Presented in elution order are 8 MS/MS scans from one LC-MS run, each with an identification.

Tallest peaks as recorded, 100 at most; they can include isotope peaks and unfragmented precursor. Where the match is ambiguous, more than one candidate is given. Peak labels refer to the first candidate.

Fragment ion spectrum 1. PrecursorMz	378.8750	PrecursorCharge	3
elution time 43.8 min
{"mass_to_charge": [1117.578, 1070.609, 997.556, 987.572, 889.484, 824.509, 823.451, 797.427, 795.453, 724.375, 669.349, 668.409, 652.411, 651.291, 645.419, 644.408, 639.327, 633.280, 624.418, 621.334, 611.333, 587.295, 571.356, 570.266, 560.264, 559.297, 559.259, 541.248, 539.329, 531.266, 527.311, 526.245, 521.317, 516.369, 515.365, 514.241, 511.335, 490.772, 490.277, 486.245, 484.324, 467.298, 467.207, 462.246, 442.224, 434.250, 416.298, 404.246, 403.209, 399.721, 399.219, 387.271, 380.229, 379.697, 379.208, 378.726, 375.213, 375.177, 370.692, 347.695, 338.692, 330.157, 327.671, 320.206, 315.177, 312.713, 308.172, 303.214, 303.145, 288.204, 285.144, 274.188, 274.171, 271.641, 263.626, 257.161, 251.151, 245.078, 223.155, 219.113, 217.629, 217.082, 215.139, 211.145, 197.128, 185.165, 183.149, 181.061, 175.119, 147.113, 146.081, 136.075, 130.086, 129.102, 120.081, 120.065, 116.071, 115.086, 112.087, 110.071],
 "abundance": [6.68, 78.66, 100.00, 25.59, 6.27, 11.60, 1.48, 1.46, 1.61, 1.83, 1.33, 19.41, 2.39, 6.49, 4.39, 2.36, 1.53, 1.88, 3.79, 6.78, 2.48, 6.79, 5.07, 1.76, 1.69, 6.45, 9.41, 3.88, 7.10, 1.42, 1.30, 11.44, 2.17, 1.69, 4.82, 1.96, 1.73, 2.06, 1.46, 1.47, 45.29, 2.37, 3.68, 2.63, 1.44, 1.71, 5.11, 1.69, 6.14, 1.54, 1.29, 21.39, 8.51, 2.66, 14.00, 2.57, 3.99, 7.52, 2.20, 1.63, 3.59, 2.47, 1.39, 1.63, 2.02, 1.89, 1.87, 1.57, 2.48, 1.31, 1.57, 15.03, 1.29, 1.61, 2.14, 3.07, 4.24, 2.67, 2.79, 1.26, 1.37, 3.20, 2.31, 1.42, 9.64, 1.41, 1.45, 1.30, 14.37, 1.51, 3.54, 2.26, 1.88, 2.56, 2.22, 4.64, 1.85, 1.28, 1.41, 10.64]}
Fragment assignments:
* 175.119 = y1 +R
* 274.188 = y2 +V
* 387.271 = y3 +L
* 484.324 = y4 +P
* 571.356 = y5 +S
* 668.409 = y6 +P
* 824.509 = y7 +R
* 987.572 = y8 +Y
* 467.207 = b3 +M[Oxidation]YR
* 651.291 = b5 +PS
* 257.161 = y2-NH3
* 467.298 = y4-NH3
* 404.246 = y7-NH3^2+
* 403.209 = b3-CH4SO
* 587.295 = b5-CH4SO
* 633.280 = b5-H2O
* 797.427 = b7-CH4SO
* 112.087 = immonium R-NH3
* 136.075 = immonium Y
Sequence: M[Oxidation]YRPSPLVR (confidence 99%)

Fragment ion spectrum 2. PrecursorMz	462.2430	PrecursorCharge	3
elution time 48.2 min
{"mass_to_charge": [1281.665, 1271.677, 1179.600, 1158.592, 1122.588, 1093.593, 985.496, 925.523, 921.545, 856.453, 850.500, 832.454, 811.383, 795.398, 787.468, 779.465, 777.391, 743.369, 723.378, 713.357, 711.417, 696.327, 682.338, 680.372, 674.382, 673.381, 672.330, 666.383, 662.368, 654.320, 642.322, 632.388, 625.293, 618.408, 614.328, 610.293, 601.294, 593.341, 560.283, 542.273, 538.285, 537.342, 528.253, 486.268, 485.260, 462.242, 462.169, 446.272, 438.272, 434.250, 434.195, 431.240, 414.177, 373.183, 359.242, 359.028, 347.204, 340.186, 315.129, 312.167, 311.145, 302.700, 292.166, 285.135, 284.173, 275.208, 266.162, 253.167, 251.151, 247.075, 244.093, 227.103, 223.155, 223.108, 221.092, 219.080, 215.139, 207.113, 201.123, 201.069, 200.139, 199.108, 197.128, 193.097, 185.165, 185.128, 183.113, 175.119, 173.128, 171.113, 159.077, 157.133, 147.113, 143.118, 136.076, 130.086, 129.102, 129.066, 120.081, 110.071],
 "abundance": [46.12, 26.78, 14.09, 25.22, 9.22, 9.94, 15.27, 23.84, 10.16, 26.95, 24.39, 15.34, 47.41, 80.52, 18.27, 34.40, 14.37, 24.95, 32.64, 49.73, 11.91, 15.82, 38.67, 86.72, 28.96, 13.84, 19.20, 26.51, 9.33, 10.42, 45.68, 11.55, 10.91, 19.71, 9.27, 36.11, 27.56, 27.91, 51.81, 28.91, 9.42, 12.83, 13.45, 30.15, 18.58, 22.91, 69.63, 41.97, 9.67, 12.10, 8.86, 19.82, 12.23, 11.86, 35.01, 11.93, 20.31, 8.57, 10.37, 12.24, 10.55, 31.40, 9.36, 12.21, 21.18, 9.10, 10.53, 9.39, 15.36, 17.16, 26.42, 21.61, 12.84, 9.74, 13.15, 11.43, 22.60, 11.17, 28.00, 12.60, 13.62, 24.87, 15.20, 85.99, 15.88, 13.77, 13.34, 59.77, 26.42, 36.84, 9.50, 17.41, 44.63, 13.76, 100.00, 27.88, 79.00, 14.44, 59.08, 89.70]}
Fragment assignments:
* 147.113 = y1 +K
* 275.208 = y2 +K
* 438.272 = y3 +Y
* 537.342 = y4 +V
* 666.383 = y5 +E
* 779.465 = y6 +I
* 850.500 = y7 +A
* 921.545 = y8 +A
* 1093.593 = y10 +GD
* 221.092 = b2 +GY
* 129.102 = y1-H2O
* 130.086 = y1-NH3
* 538.285 = y10-H2O^2+
* 193.097 = a2
* 462.242 = precursor^3+
* 136.076 = immonium Y
Sequence: GYAGDAAIEVYKK (confidence 99%)
Looks chimeric with: NLREEALEFHK [z=3] - y2 284.173, y3 431.240, y4 560.283, b5 642.322, b6 713.357, y9 1158.592, y10 1271.677

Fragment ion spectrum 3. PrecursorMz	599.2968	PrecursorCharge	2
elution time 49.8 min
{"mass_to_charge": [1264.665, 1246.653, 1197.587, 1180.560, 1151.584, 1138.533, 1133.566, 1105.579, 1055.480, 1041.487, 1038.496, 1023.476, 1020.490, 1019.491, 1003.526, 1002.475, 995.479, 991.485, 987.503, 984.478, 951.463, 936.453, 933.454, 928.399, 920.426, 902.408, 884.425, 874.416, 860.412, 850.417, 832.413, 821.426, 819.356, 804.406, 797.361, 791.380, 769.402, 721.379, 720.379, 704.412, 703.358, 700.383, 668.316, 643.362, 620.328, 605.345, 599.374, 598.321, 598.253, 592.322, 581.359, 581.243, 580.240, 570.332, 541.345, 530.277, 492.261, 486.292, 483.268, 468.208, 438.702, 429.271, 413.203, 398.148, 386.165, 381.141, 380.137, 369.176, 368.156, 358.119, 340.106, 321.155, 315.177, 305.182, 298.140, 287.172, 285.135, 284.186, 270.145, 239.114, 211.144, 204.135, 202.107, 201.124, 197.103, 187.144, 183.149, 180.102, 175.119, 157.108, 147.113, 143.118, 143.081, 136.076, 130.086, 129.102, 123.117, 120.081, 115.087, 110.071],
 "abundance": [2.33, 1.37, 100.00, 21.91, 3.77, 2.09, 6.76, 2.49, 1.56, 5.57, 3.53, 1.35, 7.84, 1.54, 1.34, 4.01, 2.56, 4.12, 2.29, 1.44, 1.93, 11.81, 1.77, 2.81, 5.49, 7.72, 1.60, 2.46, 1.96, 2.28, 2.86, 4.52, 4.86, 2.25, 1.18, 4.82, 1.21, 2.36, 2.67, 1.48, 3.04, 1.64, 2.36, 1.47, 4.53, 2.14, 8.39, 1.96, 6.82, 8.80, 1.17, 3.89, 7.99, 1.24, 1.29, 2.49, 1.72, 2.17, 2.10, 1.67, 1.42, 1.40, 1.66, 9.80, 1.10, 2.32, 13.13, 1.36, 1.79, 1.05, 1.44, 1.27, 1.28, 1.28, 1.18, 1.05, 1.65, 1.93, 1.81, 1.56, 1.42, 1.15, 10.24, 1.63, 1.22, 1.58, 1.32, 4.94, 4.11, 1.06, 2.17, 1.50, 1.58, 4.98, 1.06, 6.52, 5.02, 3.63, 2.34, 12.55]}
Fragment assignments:
* 175.119 = y1 +R
* 668.316 = y5
* 797.361 = y6 +E
* 928.399 = y7 +M
* 1041.487 = y8 +L
* 530.277 = b4
* 643.362 = b5 +I
* 700.383 = b6 +G
* 860.412 = b7 +C[Carbamidomethyl]
* 1023.476 = b8 +Y
* 157.108 = y1-H2O
* 321.155 = y2-NH3
* 832.413 = a7
* 995.479 = a8
* 1197.587 = precursor
* 136.076 = immonium Y
Sequence: RLMEIGC[Carbamidomethyl]YR (confidence 90%)

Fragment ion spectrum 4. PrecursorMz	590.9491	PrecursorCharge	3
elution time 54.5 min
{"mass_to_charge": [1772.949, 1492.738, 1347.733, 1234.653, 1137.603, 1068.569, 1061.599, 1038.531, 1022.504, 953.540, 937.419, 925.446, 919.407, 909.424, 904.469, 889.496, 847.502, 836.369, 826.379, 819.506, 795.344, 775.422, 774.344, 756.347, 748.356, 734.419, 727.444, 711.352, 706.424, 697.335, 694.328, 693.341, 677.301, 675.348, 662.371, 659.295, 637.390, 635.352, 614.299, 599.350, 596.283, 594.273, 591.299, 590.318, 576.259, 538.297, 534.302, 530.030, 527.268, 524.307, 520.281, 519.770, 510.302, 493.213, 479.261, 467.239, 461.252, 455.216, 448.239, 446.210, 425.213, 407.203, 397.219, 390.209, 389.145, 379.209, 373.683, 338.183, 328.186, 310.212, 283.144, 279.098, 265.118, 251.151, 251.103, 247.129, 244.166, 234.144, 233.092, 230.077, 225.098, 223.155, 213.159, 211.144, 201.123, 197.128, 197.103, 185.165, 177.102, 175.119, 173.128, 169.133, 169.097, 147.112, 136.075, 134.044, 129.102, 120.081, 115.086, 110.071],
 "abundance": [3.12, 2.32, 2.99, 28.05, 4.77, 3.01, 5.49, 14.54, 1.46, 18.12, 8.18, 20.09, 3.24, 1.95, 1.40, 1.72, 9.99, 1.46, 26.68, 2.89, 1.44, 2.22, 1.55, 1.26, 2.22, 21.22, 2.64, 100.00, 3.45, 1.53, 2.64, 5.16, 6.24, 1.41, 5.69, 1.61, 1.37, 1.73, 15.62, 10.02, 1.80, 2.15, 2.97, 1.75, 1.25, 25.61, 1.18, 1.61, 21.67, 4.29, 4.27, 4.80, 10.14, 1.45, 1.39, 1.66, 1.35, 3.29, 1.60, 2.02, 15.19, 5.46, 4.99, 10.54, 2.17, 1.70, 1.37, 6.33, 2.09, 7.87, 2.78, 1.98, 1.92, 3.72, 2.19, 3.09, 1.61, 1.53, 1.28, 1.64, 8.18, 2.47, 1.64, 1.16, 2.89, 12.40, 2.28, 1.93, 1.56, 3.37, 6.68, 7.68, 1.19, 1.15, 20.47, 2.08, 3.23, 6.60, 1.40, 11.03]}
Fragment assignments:
* 175.119 = y1 +R
* 599.350 = y5
* 727.444 = y6 +K
* 953.540 = y8 +PE
* 1068.569 = y9 +D
* 1492.738 = y12 +NFY
* 279.098 = b2 +YD
* 251.103 = a2
* 120.081 = immonium F
* 136.075 = immonium Y
Sequence: YDNFYDPEKPVIDR (confidence 90%)

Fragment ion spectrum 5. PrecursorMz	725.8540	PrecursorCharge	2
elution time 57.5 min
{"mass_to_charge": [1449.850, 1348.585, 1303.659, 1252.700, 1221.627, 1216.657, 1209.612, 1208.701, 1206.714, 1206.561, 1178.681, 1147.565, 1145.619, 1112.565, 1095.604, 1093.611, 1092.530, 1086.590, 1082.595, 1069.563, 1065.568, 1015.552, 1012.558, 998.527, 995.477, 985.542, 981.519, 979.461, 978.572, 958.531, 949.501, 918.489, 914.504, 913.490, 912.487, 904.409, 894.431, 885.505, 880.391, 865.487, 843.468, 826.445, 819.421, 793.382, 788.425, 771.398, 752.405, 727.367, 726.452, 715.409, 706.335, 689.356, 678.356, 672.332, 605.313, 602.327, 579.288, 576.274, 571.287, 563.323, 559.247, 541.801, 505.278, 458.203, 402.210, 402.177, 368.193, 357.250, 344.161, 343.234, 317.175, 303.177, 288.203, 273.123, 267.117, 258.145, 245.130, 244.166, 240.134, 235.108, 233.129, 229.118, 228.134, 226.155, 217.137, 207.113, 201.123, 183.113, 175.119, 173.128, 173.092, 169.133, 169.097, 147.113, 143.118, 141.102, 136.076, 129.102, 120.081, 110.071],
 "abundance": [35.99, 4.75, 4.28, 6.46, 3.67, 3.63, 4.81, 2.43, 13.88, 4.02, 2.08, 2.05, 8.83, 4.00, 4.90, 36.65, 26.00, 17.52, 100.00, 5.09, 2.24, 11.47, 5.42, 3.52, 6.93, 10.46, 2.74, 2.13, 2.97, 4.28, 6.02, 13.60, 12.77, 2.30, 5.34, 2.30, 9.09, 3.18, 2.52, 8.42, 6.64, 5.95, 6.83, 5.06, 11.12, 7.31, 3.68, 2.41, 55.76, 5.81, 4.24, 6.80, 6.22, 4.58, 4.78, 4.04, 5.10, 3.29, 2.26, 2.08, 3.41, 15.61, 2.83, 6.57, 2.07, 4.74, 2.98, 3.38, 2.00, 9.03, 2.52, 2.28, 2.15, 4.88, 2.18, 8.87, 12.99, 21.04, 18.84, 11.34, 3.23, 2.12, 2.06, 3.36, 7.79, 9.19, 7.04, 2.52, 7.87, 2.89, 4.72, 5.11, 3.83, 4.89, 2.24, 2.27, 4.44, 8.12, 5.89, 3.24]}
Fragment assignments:
* 175.119 = y1 +R
* 303.177 = y2 +Q
* 579.288 = y4 +FE
* 678.356 = y5 +V
* 793.382 = y6 +D
* 894.431 = y7 +T
* 995.477 = y8 +T
* 1092.530 = y9 +P
* 245.130 = b2 +IM
* 217.137 = a2
* 120.081 = immonium F
Sequence: IMNPTTDVFEQR (confidence 90%)

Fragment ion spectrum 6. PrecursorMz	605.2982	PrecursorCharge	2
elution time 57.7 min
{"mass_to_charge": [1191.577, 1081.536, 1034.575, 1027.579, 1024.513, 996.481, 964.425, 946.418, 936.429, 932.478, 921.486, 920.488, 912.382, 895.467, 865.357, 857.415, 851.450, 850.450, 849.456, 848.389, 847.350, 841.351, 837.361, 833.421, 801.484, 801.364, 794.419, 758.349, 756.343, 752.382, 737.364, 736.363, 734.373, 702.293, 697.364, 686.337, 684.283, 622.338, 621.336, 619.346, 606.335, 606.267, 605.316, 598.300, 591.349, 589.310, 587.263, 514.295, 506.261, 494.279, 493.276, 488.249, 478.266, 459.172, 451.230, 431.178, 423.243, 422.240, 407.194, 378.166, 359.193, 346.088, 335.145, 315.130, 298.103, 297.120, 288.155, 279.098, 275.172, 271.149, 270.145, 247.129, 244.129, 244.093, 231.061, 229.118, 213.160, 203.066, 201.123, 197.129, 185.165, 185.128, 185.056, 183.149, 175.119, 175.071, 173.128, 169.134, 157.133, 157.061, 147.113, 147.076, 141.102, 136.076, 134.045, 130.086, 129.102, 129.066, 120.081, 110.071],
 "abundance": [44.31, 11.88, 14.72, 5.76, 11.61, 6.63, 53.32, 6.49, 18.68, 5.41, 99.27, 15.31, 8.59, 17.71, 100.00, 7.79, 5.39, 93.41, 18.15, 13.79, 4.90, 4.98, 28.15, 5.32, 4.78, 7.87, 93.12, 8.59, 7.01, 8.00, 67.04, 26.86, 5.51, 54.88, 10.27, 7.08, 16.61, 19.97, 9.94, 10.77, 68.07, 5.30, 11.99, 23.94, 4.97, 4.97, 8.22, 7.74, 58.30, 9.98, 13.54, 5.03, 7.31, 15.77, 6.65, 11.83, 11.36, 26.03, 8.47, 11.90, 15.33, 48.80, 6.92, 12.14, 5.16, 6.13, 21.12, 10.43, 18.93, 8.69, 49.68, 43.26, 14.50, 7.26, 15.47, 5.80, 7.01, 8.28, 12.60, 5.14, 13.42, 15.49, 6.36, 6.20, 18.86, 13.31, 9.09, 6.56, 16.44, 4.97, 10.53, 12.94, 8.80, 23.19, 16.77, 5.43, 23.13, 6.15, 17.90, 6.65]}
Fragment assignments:
* 175.119 = y1 +R
* 451.230 = y3 +FE
* 598.300 = y4 +F
* 697.364 = y5 +V
* 794.419 = y6 +P
* 895.467 = y7 +T
* 1024.513 = y8 +E
* 1081.536 = y9 +G
* 315.130 = b3 +QGE
* 297.120 = b3-H2O
* 298.103 = b3-NH3
* 120.081 = immonium F
Sequence: QGETPVFFER (confidence 90%)

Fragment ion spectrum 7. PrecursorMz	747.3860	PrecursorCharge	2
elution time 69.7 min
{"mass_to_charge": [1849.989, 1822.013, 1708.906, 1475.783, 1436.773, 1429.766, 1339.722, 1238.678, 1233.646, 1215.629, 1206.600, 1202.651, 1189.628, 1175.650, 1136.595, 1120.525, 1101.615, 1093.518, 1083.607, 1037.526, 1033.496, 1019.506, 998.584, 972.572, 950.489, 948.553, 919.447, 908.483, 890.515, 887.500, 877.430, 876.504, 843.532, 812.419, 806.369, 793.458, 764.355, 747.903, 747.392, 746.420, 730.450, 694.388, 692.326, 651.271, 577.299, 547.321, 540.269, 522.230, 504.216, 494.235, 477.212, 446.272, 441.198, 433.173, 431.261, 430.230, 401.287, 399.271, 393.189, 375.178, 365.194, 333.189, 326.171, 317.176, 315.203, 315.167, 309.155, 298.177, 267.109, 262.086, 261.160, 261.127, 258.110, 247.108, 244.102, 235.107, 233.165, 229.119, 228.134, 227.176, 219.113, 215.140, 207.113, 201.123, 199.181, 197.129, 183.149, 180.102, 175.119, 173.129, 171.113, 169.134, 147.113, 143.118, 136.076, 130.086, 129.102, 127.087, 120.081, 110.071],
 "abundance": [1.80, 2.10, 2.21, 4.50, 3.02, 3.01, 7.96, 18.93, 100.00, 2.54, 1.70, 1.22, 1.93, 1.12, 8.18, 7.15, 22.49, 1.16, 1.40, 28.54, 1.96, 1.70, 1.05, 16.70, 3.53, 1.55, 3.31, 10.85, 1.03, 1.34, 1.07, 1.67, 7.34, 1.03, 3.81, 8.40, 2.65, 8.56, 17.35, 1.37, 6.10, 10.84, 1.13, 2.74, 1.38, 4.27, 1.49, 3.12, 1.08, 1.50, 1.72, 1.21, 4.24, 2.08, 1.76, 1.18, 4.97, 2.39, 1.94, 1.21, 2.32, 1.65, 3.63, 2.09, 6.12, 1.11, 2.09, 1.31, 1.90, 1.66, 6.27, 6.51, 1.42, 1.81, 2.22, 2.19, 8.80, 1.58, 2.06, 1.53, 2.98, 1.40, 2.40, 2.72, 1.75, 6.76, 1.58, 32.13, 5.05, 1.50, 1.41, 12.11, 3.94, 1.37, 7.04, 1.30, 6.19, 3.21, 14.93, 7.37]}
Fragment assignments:
* 147.113 = y1 +K
* 315.203 = y3 +PA
* 430.230 = y4 +D
* 577.299 = y5 +F
* 692.326 = y6 +D
* 806.369 = y7 +N
* 919.447 = y8 +L
* 1033.496 = y9 +N
* 1120.525 = y10 +S
* 261.160 = b2 +FL
* 129.102 = y1-H2O
* 130.086 = y1-NH3
* 201.123 = y2-NH3
* 298.177 = y3-NH3
* 233.165 = a2
* 120.081 = immonium F
Sequence: FLLSNLNDFDPAK (confidence 90%)

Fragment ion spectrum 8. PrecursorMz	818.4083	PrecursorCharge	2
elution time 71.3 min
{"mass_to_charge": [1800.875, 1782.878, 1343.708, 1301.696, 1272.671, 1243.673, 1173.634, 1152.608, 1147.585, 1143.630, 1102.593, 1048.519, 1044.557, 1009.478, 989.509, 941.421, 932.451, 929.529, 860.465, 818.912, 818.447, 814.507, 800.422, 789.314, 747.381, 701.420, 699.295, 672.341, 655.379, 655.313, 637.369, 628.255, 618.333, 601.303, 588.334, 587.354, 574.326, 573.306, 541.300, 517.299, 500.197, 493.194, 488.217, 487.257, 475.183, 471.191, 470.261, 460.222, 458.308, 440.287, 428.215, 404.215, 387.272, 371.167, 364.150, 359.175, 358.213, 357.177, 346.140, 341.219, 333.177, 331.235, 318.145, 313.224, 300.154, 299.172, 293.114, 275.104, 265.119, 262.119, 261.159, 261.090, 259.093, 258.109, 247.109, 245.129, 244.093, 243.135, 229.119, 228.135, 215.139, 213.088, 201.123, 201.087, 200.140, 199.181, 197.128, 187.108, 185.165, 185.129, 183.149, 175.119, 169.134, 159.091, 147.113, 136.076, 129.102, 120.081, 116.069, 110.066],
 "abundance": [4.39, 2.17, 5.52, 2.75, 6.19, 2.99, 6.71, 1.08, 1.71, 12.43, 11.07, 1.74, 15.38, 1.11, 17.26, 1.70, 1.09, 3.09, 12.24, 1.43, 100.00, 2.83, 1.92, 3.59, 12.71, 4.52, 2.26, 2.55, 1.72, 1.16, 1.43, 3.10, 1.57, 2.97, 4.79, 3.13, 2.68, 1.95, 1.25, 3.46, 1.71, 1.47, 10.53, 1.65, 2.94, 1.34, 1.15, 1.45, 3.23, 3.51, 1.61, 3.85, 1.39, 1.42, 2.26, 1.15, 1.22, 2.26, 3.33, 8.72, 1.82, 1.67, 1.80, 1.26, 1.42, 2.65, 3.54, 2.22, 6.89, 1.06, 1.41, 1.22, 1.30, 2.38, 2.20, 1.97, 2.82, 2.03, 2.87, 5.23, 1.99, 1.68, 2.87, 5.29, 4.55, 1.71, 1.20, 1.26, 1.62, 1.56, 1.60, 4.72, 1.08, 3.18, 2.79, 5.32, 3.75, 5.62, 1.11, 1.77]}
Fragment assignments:
* 147.113 = y1 +K
* 333.177 = y3 +GE
* 404.215 = y4 +A
* 517.299 = y5 +L
* 588.334 = y6 +A
* 701.420 = y7 +L
* 814.507 = y8 +I
* 929.529 = y9 +D
* 1044.557 = y10 +D
* 1143.630 = y11 +V
* 1272.671 = y12 +E
* 1343.708 = y13 +A
* 293.114 = b2 +EY
* 364.150 = b3 +A
* 493.194 = b4 +E
* 129.102 = y1-H2O
* 275.104 = b2-H2O
* 346.140 = b3-H2O
* 475.183 = b4-H2O
* 265.119 = a2
* 258.109 = int(AGE)
* 300.154 = int(AEV)
* 136.076 = immonium Y
Sequence: EYAEVDDILALAGEK (confidence 99%)

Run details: Cell-free extracts and soluble and membrane fractions from cultures grown on H2 with tetrachloroethene were analysed by discovery shotgun proteomics. These runs guided peptide selection for a targeted, heavy-peptide quantification. The sample was digested using trypsin. MS instrument: Orbitrap Exploris 480.